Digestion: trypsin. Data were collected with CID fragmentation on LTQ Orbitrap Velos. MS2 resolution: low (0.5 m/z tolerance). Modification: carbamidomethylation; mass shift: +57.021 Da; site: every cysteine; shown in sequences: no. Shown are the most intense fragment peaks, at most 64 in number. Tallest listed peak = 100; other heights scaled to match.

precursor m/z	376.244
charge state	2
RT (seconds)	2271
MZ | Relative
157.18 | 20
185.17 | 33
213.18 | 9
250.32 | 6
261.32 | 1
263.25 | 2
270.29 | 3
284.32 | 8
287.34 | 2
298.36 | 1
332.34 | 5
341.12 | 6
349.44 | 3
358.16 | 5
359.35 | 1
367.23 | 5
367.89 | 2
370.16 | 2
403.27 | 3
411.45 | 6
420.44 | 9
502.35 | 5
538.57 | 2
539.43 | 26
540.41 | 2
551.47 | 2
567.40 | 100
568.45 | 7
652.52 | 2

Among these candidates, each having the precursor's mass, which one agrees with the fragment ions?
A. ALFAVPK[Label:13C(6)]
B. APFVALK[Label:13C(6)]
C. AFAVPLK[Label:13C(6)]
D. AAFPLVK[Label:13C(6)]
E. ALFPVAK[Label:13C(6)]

Option A: ALFAVPK[Label:13C(6)]. b and y ions that find a matching peak: 10 for A, 1 for B, 1 for C, 1 for D and 6 for E.

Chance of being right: 0.99
Interpreted peaks: 157.18 (a2) | 185.17 (b2) | 250.32 (y2) | 284.32 (y5++) | 349.44 (y3) | 403.27 (b4) | 420.44 (y4) | 502.35 (b5) | 567.40 (y5) | 568.45 (y5 iso1)